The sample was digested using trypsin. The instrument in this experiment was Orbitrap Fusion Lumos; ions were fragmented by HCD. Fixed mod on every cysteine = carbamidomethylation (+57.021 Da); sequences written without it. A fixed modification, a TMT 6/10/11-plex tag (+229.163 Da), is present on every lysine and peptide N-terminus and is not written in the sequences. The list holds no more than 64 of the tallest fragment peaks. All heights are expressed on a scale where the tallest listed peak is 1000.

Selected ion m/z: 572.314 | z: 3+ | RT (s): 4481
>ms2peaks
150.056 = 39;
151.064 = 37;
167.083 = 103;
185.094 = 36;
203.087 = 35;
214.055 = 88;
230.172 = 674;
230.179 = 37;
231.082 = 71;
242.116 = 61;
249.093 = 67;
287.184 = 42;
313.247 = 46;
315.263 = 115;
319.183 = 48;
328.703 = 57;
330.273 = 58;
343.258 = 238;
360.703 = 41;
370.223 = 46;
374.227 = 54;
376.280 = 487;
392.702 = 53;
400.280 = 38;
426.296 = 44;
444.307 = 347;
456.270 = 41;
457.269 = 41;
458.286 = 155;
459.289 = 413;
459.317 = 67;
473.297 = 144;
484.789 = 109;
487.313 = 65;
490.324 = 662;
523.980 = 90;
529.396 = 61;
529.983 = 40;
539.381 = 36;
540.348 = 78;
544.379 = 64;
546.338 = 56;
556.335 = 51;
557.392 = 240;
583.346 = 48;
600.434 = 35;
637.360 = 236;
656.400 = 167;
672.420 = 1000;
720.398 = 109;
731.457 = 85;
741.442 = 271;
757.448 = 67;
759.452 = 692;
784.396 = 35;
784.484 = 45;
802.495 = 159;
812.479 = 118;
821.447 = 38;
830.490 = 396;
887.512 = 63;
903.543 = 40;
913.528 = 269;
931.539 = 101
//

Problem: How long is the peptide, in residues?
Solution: 11 residues.

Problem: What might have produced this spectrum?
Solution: ITIDSATM[+15.9949]M[+15.9949]NK [secure, 99%]

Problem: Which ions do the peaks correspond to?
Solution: 376.280 (y1), 490.324 (y2), 637.360 (y3), 319.183 (y3++), 784.396 (y4), 392.702 (y4++), 343.258 (b1), 444.307 (b2), 557.392 (b3), 672.420 (b4), 759.452 (b5), 830.490 (b6), 931.539 (b7), 473.297 (y2-NH3), 287.184 (y3-CH4SO++), 720.398 (y4-CH4SO), 360.703 (y4-CH4SO++), 821.447 (y5-CH4SO), 426.296 (b2-H2O), 539.381 (b3-H2O), 741.442 (b5-H2O), 812.479 (b6-H2O), 913.528 (b7-H2O), 315.263 (a1), 529.396 (a3), 731.457 (a5), 802.495 (a6), 903.543 (a7), 231.082 (internal TM[+15.9949]-H2O), 249.093 (internal TM[+15.9949]), 230.172 (tag ion)

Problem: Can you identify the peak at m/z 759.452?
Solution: Identity of m/z 759.452: b5 - the first 5 residues (ITIDS), charge 1+.

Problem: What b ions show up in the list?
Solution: b1, b2, b3, b4, b5, b6 and b7.

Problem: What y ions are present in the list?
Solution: y1, y2, y3 and y4.

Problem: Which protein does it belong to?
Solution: 1-deoxy-D-xylulose 5-phosphate reductoisomerase (dxr, B8FR31), residues 205 to 215.